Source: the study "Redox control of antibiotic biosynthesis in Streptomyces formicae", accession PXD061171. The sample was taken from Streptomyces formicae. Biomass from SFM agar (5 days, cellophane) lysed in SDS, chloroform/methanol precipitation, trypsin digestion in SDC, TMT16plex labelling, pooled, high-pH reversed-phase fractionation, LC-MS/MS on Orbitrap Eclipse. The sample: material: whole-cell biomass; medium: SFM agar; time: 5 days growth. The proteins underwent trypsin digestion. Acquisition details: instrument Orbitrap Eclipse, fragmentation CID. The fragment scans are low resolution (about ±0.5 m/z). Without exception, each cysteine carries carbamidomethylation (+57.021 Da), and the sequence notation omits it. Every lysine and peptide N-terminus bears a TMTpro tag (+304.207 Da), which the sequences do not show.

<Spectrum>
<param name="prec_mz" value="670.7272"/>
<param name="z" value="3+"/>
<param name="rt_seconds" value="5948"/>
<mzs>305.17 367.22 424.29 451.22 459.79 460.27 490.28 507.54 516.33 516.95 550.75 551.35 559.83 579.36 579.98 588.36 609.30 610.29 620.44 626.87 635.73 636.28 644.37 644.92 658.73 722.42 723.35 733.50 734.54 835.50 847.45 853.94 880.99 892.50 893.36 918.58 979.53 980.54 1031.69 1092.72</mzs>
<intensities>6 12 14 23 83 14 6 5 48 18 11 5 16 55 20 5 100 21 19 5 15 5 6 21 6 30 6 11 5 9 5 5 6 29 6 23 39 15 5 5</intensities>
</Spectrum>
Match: TTLLNALSGLIPAHER
Certainty: 99%
PTMs: only the fixed ones | Explained intensity: 80% | Protein's organism: Streptomyces formicae | Neutral mass: 2009.160 Da | Stretches of unproven order: T1-L3, P12-H14, E15-R16
Fragment assignments:
m/z 305.17: y(5)++
m/z 367.22: b(4)++
m/z 424.29: y(3)-NH3 or b(5)++
m/z 459.79: b(6)++
m/z 516.33: b(7)++
m/z 559.83: b(8)++
m/z 579.36: b(9)-H2O++
m/z 588.36: b(9)++
m/z 609.30: y(5)
m/z 610.29: y(5) isotope
m/z 620.44: b(3)
m/z 644.92: b(10)++
m/z 722.42: y(6)
m/z 723.35: y(6) isotope
m/z 733.50: b(4)
m/z 734.54: b(4) isotope
m/z 835.50: y(7)
m/z 847.45: b(5)
m/z 853.94: b(14)++
m/z 892.50: y(8)
m/z 893.36: y(8) isotope
m/z 918.58: b(6) or b(15)++
m/z 979.53: y(9)
m/z 980.54: y(9) isotope
m/z 1031.69: b(7)
m/z 1092.72: y(10)